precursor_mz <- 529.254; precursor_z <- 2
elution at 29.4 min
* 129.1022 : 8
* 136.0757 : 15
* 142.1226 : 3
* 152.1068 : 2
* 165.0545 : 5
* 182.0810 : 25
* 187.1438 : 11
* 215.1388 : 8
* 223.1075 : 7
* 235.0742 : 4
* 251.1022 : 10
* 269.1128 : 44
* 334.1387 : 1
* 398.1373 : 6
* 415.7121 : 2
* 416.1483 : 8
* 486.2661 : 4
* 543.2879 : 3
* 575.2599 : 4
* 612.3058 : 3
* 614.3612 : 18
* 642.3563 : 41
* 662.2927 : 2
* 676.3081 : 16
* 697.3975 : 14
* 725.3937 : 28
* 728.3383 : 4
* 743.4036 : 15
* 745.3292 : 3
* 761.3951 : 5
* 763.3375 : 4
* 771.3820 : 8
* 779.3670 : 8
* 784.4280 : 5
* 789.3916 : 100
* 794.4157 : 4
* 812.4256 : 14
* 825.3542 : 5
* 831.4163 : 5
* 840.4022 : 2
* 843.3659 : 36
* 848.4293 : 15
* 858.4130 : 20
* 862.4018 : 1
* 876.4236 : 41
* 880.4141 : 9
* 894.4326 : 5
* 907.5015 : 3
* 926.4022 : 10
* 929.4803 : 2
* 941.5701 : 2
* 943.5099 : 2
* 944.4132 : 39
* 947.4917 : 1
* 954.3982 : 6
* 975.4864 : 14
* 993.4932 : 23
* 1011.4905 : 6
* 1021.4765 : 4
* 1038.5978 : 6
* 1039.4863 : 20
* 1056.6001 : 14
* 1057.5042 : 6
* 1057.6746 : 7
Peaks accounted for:
m/z 182.08: y1
m/z 269.11: y2
m/z 416.15: y3
m/z 728.34: y6
m/z 843.37: y7
m/z 944.41: y8
m/z 215.14: b2
m/z 486.27: b4
m/z 543.29: b5
m/z 642.36: b6
m/z 789.39: b7
m/z 876.42: b8
m/z 251.10: y2-H2O
m/z 398.14: y3-H2O
m/z 779.37: y7-CH4SO
m/z 825.35: y7-H2O
m/z 880.41: y8-CH4SO
m/z 926.40: y8-H2O
m/z 725.39: b7-CH4SO
m/z 771.38: b7-H2O
m/z 812.43: b8-CH4SO
m/z 858.41: b8-H2O
m/z 187.14: a2
m/z 614.36: a6
m/z 761.40: a7
m/z 848.43: a8
m/z 1057.50: precursor
m/z 235.07: internal M(ox)S
m/z 136.08: Y immonium
Likeliest peptide: LTDRGVM(ox)SY
Confidence: 0.99
Alternative assignments: none in contention
Modified residues: oxidation on M7 | Formula: C44H72N12O16S | Monoisotopic mass: 1056.4910 Da | Backbone bonds with an ion: 8 of 8 | Protein match: Interferon regulatory factor 3 (IRF3, Q14653) | Species: Homo sapiens

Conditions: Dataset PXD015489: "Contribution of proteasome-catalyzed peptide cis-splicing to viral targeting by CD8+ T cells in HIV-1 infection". The sample was sourced from Homo sapiens. Recorded for this sample: strain: C8166; material: T cell line cells; treatment: uninfected; extract: HLA class I-bound peptides (W6/32 immunoprecipitation). The peptides under study were measured in the absence of a protease digestion step. Which instrument? Orbitrap Fusion Lumos.